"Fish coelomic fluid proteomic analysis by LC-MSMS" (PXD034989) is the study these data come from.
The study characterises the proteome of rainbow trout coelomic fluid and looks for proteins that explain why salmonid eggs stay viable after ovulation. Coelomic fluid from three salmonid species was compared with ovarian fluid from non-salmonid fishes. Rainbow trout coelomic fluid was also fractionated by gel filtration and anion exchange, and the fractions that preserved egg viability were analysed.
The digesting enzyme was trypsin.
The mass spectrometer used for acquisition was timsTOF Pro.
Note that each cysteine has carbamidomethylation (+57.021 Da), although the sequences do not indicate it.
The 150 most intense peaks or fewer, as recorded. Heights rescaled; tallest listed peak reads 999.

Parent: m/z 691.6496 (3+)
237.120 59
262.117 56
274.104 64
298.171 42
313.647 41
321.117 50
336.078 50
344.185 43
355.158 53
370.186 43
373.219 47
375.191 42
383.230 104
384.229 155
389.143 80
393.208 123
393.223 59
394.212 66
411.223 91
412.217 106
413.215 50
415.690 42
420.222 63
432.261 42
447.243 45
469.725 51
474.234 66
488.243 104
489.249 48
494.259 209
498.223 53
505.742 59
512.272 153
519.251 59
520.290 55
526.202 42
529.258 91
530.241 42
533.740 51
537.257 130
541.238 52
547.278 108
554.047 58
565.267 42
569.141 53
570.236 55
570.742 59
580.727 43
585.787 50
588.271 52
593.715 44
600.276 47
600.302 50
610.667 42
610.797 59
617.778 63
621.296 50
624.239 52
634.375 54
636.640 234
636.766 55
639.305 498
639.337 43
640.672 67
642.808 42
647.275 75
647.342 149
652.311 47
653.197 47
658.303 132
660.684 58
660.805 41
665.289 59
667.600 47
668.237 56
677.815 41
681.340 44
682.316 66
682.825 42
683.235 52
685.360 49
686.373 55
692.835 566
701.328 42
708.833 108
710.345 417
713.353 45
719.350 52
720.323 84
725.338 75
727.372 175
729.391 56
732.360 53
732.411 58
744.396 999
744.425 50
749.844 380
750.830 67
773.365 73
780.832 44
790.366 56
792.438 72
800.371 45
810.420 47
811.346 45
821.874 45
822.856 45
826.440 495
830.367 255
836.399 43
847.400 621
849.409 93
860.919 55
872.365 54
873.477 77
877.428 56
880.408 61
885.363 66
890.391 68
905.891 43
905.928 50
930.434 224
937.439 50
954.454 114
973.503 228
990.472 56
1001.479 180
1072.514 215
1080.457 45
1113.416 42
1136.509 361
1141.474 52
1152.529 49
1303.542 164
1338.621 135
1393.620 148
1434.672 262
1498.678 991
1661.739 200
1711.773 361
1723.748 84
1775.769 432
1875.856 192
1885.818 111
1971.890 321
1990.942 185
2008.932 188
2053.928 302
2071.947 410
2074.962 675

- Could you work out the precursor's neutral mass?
  The calculation (m/z − 1.00728) × 3 returns 2071.927 Da.

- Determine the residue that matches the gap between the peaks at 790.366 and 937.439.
  The interval measures 147.073 and matches phenylalanine (F), residue mass 147.068.

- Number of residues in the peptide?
  Residues: 18.

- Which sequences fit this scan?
  1. TPVNYSQFAAM[Oxidation]HATYAER	0.99

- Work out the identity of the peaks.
  y13 1498.678 | y7 847.400 | y5 639.305 | y15 1775.769 | y6 710.345 | y13^2+ 749.844 | y10 1136.509 | y15-CH4SO 1711.773 | y17 1971.890 | y13-CH4SO 1434.672 | y7-NH3 830.367 | y8-CH4SO 930.434 | y10-CH4SO 1072.514 | y14 1661.739 | y9-CH4SO 1001.479 | y12-H2O 1393.620 | b4 412.217 | internal PVNY 474.234 | b12^2+ 682.316 | b9-H2O 990.472 | b7 790.366 | y5-H2O 621.296 | b8 937.439 | y14-NH3^2+ 822.856 | b3 298.171 | y3 375.191 | y7-NH3^2+ 415.690

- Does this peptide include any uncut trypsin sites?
  Missed sites: 0.

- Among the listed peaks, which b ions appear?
  b3, b4, b7, b8 and b12.

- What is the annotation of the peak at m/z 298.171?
  m/z: 298.171 | Ion: b3 | Description: the first 3 residues (TPV), charge 1+